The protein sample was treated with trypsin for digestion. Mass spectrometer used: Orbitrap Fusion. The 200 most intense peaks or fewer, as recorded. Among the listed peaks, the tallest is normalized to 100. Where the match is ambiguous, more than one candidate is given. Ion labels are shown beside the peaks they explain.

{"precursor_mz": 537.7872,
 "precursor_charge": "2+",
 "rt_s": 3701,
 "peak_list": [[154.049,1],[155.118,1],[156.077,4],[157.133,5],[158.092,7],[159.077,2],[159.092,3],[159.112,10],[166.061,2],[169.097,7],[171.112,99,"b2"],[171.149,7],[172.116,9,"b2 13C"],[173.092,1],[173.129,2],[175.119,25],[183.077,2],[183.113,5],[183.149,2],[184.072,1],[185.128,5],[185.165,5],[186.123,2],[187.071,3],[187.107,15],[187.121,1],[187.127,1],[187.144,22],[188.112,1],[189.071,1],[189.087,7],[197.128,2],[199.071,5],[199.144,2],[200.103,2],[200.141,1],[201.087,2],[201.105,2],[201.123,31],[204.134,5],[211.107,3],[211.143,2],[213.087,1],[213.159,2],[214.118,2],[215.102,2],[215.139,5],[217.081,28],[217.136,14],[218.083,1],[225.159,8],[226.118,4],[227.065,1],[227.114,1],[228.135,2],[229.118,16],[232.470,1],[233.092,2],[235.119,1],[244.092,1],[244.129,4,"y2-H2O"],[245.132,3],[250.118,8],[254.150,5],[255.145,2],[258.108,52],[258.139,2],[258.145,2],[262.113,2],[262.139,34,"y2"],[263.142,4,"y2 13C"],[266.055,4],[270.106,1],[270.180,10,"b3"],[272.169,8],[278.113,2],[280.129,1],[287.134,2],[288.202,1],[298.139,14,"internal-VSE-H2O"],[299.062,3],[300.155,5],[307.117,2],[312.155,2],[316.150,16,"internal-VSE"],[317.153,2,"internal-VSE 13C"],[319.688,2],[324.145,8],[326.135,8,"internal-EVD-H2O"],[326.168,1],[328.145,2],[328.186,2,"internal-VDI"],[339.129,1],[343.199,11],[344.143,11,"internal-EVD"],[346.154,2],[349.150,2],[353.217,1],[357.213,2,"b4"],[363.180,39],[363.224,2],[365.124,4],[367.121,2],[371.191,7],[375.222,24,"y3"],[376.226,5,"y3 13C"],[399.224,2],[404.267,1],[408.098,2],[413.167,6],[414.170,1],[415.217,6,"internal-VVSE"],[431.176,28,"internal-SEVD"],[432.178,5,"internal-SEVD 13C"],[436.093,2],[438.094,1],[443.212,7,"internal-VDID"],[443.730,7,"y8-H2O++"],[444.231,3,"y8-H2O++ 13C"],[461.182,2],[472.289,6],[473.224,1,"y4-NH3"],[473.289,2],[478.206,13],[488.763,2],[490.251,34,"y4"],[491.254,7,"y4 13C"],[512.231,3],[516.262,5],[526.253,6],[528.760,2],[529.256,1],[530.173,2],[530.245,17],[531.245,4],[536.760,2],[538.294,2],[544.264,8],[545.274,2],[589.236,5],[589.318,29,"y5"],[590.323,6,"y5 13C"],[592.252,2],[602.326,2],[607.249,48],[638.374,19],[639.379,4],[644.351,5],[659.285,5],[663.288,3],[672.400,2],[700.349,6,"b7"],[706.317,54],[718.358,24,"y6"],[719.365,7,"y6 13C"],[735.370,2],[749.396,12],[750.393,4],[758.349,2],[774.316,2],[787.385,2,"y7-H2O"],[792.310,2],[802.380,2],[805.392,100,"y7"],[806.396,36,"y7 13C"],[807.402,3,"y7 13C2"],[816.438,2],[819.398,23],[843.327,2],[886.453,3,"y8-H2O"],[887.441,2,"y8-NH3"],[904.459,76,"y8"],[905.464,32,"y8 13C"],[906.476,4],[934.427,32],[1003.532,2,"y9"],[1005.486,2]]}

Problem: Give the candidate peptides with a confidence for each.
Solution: AVVSEVDIDK
Probability: 99%
Likely interfering peptide: AADLVEDGMR/2 at m/z 538.75, with y1 175.119, b3 258.108, y3 363.180, b4 371.191, y4 478.206, y5 607.249, y6 706.317, y7 819.398, y8 934.427